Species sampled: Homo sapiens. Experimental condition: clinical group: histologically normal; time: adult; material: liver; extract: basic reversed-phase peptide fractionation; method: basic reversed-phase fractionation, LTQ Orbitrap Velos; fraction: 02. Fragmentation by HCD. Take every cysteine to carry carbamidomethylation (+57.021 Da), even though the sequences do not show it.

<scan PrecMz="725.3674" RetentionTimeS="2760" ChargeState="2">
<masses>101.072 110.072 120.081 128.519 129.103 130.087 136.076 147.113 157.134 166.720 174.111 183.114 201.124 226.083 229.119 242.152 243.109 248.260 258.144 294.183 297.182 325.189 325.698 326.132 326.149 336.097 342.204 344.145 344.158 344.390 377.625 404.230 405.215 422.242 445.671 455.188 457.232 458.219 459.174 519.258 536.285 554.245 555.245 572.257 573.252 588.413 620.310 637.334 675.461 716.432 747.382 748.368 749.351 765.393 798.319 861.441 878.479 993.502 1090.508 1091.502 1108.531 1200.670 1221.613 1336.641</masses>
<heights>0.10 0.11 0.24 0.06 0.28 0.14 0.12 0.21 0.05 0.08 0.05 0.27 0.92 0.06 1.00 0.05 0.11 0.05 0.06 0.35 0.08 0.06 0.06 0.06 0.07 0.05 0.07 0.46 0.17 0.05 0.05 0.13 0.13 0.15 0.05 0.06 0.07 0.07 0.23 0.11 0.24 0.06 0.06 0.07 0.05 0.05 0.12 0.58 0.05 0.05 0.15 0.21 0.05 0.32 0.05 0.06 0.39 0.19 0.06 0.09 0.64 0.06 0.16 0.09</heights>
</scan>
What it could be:
1. LDIDDLQTNQFK [0.99]
PTMs: none
Formula: C63H100N16O23
Theoretical neutral mass: 1448.7147 Da
Mass error: +3.8 ppm
Bonds covered: 11 of 11
From protein: Ras GTPase-activating-like protein IQGAP2 (IQGAP2, Q13576)
Location: 1493-1504
Precursor neutral mass: 1448.720 Da
Labelled peaks:
101.07  imm(Q)
120.08  imm(F)
129.10  y1-H2O
130.09  y1-NH3
147.11  y1
201.12  a2
229.12  b2
242.15  LQ internal
243.11  NQ internal
294.18  y2
326.15  QTN-H2O internal
342.20  b3
344.15  DID internal
344.16  QTN internal
404.23  y3-H2O
405.22  y3-NH3
422.24  y3
457.23  b4
459.17  DIDD internal
519.26  y4-NH3
536.29  y4
554.25  b5-H2O
572.26  b5
620.31  y5-NH3
637.33  y5
747.38  y6-H2O
748.37  y6-NH3
765.39  y6
878.48  y7
993.50  y8
1091.50  y9-NH3
1108.53  y9
1221.61  y10
1336.64  y11